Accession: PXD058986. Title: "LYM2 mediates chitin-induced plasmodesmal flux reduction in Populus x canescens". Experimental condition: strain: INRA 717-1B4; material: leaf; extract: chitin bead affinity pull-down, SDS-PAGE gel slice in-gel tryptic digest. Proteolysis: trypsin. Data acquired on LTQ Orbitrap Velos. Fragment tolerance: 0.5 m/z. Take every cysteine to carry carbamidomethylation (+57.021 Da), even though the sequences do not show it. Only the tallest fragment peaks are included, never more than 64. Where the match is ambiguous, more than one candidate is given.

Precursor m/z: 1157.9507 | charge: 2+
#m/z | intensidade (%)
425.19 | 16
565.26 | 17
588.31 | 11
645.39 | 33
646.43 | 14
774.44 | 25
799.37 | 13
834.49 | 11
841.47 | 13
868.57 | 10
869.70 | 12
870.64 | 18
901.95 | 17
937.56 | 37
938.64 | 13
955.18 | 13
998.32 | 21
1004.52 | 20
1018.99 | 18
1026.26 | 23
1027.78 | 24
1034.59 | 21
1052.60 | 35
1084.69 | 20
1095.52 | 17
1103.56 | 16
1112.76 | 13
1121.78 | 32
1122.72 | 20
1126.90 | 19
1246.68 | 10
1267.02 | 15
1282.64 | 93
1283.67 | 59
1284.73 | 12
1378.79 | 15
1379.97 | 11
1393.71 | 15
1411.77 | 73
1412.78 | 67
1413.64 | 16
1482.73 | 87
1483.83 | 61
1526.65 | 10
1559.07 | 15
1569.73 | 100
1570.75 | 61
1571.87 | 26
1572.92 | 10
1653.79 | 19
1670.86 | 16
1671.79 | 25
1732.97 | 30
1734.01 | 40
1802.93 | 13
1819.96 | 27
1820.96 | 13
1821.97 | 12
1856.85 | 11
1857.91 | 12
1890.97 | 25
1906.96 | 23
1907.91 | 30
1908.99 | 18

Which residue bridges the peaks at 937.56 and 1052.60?
gap=115.04; residue=aspartate (D); residue mass=115.03

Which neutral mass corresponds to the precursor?
2313.887 Da, the result of (m/z minus 1.00728) times 2.

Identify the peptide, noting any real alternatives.
* FNFSSYSAEDDDYEGYDYK - near certain

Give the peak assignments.
y3 = 425.19; y4 = 588.31; y5 = 645.39; y6 = 774.44; y7 = 937.56; y8 = 1052.60; y10 = 1282.64; y11 = 1411.77; y12 = 1482.73; y13 = 1569.73; y14 = 1732.97; y15 = 1819.96; y16 = 1906.96; y17 2+ = 1027.78; y18 2+ = 1084.69; b12 = 1378.79; b14 = 1670.86; b16 = 1890.97; y8-H2O = 1034.59; y11-H2O = 1393.71; b5-H2O = 565.26; b11-NH3 = 1246.68; b14-NH3 = 1653.79; y5 13C = 646.43; y7 13C = 938.64; y10 13C = 1283.67; b12 13C = 1379.97; y11 13C = 1412.78; y12 13C = 1483.83; y13 13C = 1570.75; y15 13C = 1820.96; y16 13C = 1907.91

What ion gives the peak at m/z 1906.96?
The annotation at m/z 1906.96 is y16, which stands for the last 16 residues (SSYSAEDDDYEGYDYK), charge 1+.

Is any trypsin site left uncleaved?
Count: 0.

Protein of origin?
Uncharacterized protein (POPTR_008G100600v4, A0ACC0SKU4, Populus trichocarpa), residues 1329 to 1347; the same sequence is also encoded elsewhere (other genes: 3).

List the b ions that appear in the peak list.
b12, b14 and b16.